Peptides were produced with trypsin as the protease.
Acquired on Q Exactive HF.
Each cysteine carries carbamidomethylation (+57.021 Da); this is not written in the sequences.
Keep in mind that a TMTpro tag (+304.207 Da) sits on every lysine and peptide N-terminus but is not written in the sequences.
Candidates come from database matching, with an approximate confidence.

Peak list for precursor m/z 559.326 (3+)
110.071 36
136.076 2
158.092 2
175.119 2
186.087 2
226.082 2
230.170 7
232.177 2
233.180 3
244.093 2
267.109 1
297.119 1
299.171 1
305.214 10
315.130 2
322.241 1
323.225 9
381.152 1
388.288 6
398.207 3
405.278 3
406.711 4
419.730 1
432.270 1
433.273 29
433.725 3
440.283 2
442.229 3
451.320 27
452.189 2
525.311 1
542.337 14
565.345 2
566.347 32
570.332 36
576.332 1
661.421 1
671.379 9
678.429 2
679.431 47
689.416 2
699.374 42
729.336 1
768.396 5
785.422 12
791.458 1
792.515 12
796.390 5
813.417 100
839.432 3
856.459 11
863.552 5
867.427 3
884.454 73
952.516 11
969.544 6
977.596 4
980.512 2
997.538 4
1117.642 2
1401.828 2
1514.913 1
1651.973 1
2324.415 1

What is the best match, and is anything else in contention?
QHENAILDK, probability 0.99

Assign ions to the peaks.
imm(H) 110.071, int NA-CO 158.092, int NA 186.087, int EN-H2O 226.082, int EN 244.093, int HE 267.109, int ENA-H2O 297.119, int NAI 299.171, tag ion 305.214, int ENA 315.130, int HEN 381.152, b4-H2O 2+ 398.207, a1 405.278, b1 433.273, b5-H2O 2+ 433.725, y1 451.320, int HENA 452.189, a2 542.337, y2 566.347, b2 570.332, y3-H2O 661.421, a3 671.379, y3 679.431, b3 699.374, a4 785.422, y4 792.515, b4-NH3 796.390, b4 813.417, a5 856.459, y5 863.552, b5-NH3 867.427, b5 884.454, a6 969.544, y6 977.596, b6-NH3 980.512, b6 997.538

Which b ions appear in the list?
b1, b2, b3, b4, b5 and b6.